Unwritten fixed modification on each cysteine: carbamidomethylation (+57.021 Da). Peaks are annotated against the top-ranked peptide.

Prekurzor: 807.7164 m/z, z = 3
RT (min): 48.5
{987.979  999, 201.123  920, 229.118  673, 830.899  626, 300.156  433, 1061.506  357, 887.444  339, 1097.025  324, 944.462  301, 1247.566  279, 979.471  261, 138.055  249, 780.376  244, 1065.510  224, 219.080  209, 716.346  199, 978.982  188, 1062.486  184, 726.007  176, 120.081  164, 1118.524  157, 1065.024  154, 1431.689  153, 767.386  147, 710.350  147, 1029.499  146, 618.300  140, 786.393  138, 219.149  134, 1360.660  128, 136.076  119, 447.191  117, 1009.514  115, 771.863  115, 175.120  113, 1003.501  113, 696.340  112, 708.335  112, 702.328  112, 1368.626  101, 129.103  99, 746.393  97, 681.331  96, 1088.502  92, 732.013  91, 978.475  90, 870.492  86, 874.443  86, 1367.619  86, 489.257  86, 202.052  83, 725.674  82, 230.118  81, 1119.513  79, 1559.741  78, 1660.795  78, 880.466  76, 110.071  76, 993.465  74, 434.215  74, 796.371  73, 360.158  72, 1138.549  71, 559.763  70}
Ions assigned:
- 175.120: y1 +R
- 489.257: y3 +QW
- 618.300: y4 +E
- 746.393: y5 +K
- 874.443: y6 +Q
- 1003.501: y7 +E
- 1118.524: y8 +D
- 559.763: y8 2+
- 1247.566: y9 +E
- 1360.660: y10 +I
- 1431.689: y11 +A
- 716.346: y11 2+
- 1559.741: y12 +Q
- 780.376: y12 2+
- 1660.795: y13 +T
- 830.899: y13 2+
- 887.444: y14 2+ +L
- 944.462: y15 2+ +N
- 987.979: y16 2+ +S
- 1097.025: y18 2+ +AM[+15.9949]
- 229.118: b2 +DL
- 300.156: b3 +A
- 447.191: b4 +M[+15.9949]
- 1061.506: b10
- 771.863: y12-NH3 2+
- 978.982: y16-H2O 2+
- 979.471: y16-NH3 2+
- 1065.024: y18-CH4SO 2+
- 1088.502: y18-NH3 2+
- 201.123: a2
- 219.080: int(AM[+15.9949])
Proposed sequence: DLAM[+15.9949]SNLTQAIEDEQKEQWR
Reliability: 99%
PTMs: oxidation on M4
Formula: C101H161N29O38S
Calculated monoisotopic mass: 2420.1278 Da
Share of listed intensity explained: 68%
Backbone bonds with an ion: 17 of 19
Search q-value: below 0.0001
Residues whose order the peaks leave open: D1-L2, Q18-W19

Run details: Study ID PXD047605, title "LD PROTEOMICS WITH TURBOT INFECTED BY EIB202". The analysed material came from Scophthalmus maximus. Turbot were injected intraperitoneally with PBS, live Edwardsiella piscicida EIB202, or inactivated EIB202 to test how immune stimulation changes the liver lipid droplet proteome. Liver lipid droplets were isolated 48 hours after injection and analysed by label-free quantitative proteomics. Experimental condition: material: liver lipid droplets; time: 48 hours post-injection; treatment: PBS injection (control). Enzyme used for proteolysis: trypsin. For these measurements the instrument was Q Exactive HF and fragmentation was done by HCD.